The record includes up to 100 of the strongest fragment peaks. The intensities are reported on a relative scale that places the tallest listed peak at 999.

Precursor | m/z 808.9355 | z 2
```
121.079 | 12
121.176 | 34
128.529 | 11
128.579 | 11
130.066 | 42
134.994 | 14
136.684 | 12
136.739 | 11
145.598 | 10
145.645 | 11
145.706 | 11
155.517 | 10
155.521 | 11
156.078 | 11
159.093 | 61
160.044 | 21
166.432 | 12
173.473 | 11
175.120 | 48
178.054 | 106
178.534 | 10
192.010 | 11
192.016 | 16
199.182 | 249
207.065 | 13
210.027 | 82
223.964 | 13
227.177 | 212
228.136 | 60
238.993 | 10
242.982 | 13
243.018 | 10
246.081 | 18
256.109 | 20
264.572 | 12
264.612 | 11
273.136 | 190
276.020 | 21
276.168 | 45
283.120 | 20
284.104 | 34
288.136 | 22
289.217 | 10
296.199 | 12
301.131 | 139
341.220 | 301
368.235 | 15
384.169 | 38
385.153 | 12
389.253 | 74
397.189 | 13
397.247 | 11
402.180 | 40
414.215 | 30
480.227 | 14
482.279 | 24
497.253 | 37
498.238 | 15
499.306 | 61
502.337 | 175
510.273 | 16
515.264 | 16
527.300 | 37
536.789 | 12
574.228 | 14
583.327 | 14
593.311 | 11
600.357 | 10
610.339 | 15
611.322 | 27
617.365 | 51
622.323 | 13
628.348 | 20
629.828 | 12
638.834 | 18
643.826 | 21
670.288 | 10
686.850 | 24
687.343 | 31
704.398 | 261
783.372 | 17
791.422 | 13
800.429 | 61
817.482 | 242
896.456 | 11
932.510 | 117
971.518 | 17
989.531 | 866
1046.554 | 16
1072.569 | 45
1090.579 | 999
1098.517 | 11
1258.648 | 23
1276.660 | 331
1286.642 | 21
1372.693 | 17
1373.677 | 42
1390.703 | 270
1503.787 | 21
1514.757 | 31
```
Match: ILNWTGDISDILTR
Conf.: 99%
Chemical formula: C72H117N19O23; Monoisotopic mass: 1615.8570 Da; Cleavages seen: 13 of 13; Neutral mass: 1615.856 Da; Residues the ladder does not order: none
Explained peaks: imm. W = 159.093, y1+ = 175.120, a2+ = 199.182, b2+ = 227.177, int(LN) = 228.136, int(NW-CO) = 273.136, y2+ = 276.168, int(WT) = 288.136, int(NW) = 301.131, b3+ = 341.220, int(NWT-H2O) = 384.169, y3+ = 389.253, int(NWT) = 402.180, int(LNW) = 414.215, a4+ = 499.306, y4+ = 502.337, b4-NH3+ = 510.273, int(LNWT) = 515.264, b4+ = 527.300, y10-H2O++ = 536.789, a5+ = 600.357, b5-H2O+ = 610.339, b5-NH3+ = 611.322, y5+ = 617.365, b5+ = 628.348, y11-H2O++ = 629.828, y11++ = 638.834, y12-H2O++ = 686.850, y12-NH3++ = 687.343, y6+ = 704.398, b7-NH3+ = 783.372, prec-NH3++ = 800.429, y7+ = 817.482, b8-NH3+ = 896.456, y8+ = 932.510, y9-H2O+ = 971.518, y9+ = 989.531, y10-H2O+ = 1072.569, y10+ = 1090.579, b10-NH3+ = 1098.517, y11-H2O+ = 1258.648, y11+ = 1276.660, y12-H2O+ = 1372.693, y12-NH3+ = 1373.677, y12+ = 1390.703, y13+ = 1503.787

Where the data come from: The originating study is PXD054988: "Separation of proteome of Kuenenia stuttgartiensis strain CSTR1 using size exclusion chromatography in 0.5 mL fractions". Taxon: Candidatus Kuenenia stuttgartensis. Sample details: run type: fraction series; strain: CSTR1; material: cell extract; extract: size exclusion fraction F3 (0.5 mL); fraction: F3. Proteolysis was carried out with trypsin. Tandem mass spectra were obtained on Orbitrap Fusion by means of HCD fragmentation.